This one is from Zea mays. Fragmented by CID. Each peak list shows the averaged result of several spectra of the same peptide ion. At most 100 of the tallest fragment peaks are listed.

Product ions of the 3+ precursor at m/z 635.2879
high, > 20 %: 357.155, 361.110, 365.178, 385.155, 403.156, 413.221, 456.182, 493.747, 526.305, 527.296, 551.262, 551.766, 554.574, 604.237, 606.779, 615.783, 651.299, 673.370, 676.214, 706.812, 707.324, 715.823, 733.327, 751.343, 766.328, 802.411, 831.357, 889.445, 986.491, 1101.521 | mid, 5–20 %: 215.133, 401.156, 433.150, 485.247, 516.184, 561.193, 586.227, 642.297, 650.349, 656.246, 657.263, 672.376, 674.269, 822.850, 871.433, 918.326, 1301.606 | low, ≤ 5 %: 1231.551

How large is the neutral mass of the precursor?
1902.842 Da; that is (m/z − 1.00728) times 3.

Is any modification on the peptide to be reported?
Yes. Mods: carbamidomethylation on C3.

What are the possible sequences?
ELC[Carbamidomethyl]AEAEDPSEFITHR (confident, 99%)

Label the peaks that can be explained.
215.13 -> a2, 361.11 -> int(C[Carbamidomethyl]AE), 385.16 -> b3-H2O, 401.16 -> int(AEAE), 403.16 -> b3, 413.22 -> y3, 456.18 -> b4-H2O, 493.75 -> y8++, 526.31 -> y4, 551.26 -> y9++, 551.77 -> y9++ 13C, 554.57 -> y14+++, 606.78 -> y10-H2O++, 615.78 -> y10++, 642.30 -> y11-H2O++, 651.30 -> y11++, 673.37 -> y5, 674.27 -> b6, 706.81 -> y12-H2O++, 707.32 -> y12-H2O++ 13C, 715.82 -> y12++, 751.34 -> y13++, 802.41 -> y6, 822.85 -> y14-NH3++, 831.36 -> y14++, 871.43 -> y7-H2O, 889.45 -> y7, 918.33 -> b8, 986.49 -> y8, 1101.52 -> y9, 1301.61 -> y11